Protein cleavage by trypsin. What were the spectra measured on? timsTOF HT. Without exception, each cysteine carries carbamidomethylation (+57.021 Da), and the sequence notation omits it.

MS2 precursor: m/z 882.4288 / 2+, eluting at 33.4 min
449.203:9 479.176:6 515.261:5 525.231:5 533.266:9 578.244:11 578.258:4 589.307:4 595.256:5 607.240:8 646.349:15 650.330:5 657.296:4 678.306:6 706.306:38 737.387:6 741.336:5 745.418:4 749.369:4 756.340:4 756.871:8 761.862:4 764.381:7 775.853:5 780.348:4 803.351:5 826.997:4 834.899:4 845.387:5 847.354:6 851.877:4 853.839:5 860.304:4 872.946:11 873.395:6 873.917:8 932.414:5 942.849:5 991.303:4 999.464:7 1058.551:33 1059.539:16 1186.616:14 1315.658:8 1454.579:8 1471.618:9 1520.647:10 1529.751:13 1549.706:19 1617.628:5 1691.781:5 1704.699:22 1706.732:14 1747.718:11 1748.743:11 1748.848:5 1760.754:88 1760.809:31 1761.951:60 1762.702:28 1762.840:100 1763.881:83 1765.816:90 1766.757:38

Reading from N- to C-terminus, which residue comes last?
Arginine (R).

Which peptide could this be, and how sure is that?
  AYVDEQPSEVITEQR	very strong

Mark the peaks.
706.31 is b6, 1058.55 is y9, 646.35 is y5, 1186.62 is y10, 1529.75 is y13, 578.24 is b5, 449.20 is b4, 533.27 is y4, 873.92 is parent-NH3++, 1315.66 is y11, 756.87 is y13-NH3++, 678.31 is a6, 803.35 is b7, 515.26 is y4-H2O, 745.42 is y6

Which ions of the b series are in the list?
b4, b5, b6 and b7.

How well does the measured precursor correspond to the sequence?
The deviation from the calculated m/z of 882.4260 is +3.2 ppm.

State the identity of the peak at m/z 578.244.
Identity of m/z 578.244: b5 - the first 5 residues (AYVDE), charge 1+.

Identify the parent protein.
Glutamine--tRNA ligase (D1632_07540, A0A3M7LD86), residues 119 to 133 (not unique: other genes encoding it, 1).